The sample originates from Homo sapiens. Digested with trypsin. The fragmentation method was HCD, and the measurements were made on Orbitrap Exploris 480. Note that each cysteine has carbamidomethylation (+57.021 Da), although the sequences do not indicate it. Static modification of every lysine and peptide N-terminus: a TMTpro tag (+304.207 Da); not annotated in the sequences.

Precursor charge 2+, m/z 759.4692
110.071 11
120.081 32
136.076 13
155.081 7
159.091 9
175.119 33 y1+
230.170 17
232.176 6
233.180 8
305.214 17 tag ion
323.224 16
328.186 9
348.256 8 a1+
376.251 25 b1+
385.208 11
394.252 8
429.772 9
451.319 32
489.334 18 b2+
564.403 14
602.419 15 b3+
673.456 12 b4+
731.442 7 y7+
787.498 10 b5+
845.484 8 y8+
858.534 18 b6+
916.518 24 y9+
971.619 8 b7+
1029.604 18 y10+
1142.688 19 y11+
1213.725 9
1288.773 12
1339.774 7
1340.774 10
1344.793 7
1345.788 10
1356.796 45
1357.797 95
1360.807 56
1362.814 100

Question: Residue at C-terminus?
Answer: The residue is arginine (R).

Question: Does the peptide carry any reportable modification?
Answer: No, none.

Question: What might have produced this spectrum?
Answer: ALLANALTSALR (0.99)

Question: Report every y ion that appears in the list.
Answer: y1, y7, y8, y9, y10 and y11.

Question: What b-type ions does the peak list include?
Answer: b1, b2, b3, b4, b5, b6 and b7.

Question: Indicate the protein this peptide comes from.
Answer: Transmembrane protein 33 (TMEM33, P57088), residues 58 to 69.

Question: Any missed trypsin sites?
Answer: No.